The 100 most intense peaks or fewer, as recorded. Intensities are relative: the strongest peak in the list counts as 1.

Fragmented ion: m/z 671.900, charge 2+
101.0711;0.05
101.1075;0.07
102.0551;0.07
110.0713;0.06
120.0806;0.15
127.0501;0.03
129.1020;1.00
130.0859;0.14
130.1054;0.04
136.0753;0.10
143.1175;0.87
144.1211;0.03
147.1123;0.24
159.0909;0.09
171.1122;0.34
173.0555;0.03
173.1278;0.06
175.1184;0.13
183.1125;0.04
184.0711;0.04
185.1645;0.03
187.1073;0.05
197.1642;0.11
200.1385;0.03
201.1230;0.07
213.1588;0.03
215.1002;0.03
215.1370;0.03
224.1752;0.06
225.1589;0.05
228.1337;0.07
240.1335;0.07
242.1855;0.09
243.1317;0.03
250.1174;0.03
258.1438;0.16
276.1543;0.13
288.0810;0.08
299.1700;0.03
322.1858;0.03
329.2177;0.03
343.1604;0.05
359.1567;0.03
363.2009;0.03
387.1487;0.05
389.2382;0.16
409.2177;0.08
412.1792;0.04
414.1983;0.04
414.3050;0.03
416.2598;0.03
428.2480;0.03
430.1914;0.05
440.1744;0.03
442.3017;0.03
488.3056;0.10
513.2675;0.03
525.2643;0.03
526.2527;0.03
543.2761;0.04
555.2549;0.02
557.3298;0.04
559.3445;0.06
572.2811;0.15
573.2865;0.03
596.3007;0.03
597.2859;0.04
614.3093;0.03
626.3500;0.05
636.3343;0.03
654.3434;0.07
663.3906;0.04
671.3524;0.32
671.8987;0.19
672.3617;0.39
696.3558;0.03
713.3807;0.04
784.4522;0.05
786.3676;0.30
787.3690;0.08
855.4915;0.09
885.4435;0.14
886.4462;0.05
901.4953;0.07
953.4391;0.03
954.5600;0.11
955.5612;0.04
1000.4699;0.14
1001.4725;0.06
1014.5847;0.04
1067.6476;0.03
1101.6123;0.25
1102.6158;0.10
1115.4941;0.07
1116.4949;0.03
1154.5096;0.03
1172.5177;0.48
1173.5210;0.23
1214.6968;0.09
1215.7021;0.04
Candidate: KLSLDNLAVLEK, probability 99%
From protein: phosphoserine transaminase (PTTT1_LOCUS269, A0A8J9WZU8) | Position in protein: 271-282 | Measured neutral mass: 1341.785 Da | Order not fixed by the main ion series: N6-L7
Assigned peaks:
101.1075: a_1
102.0551: imm E
129.1020: y_1-18
130.0859: y_1-17
130.1054: y_1-18 iso1
147.1123: y_1
224.1752: b_2-18
225.1589: b_2-17
242.1855: b_2
258.1438: y_2-18
276.1543: y_2
299.1700: int(NLA)
329.2177: b_3
389.2382: y_3
414.1983: int(DNLA)
414.3050: a_4
428.2480: b_8^2
430.1914: int(SLDN)
442.3017: b_4
488.3056: y_4
557.3298: b_5
559.3445: y_5
654.3434: b_6-17
663.3906: precursor-17^2
671.8987: precursor^2
784.4522: b_7
855.4915: b_8
901.4953: y_8
954.5600: b_9
955.5612: b_9 iso1
1014.5847: y_9
1067.6476: b_10
1101.6123: y_10
1102.6158: y_10 iso1
1214.6968: y_11
1215.7021: y_11 iso1
Probably co-isolated: AVGDDVDVYSFR (2+), giving b_2 171.1122, y_1 175.1184, b_3 228.1337, y_2 322.1858, b_4 343.1604, y_3 409.2177, y_4 572.2811, y_5 671.3524, y_7 885.4435, y_8 1000.4699, y_9 1115.4941, y_10 1172.5177

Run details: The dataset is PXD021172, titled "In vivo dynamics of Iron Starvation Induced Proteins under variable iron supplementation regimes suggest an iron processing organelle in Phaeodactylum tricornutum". The sample comes from Phaeodactylum tricornutum. The sample: material: cells. Digestion was done with trypsin. The instrument in this experiment was Q Exactive Plus.